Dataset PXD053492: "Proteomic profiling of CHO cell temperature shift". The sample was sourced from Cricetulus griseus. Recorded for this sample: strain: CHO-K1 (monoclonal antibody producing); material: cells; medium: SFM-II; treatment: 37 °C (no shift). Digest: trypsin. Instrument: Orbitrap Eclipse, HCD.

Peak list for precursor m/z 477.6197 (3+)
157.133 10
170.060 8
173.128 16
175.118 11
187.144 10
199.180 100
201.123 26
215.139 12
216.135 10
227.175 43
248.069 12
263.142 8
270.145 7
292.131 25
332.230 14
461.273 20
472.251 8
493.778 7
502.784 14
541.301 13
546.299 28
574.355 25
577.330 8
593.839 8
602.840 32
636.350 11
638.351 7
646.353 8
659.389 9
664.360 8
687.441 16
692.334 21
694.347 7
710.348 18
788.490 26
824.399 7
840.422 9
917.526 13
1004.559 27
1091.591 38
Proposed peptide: LLLSSETLIEGKK
Reliability: secure, 99%
Other possibilities: n/a
Mods: none
Molecular formula: C64H115N15O21
Error: -1.3 ppm
Cleavages seen: 10 of 12
Protein match: Adipocyte plasma membrane-associated protein (Apmap, G3H6Z8)
Position in protein: 183-195
Taxon: Cricetulus griseus
Observed mass: 1429.837 Da
What each peak is: 173.128 [int. LS-CO], 187.144 [int. TL-CO], 199.180 [a2], 201.123 [int. LS], 215.139 [int. TL], 227.175 [b2], 332.230 [y3], 461.273 [y4], 493.778 [y9-H2O++], 502.784 [y9++], 546.299 [y10++], 574.355 [y5], 593.839 [y11-H2O++], 602.840 [y11++], 659.389 [y12++], 687.441 [y6], 788.490 [y7], 917.526 [y8], 1004.559 [y9], 1091.591 [y10]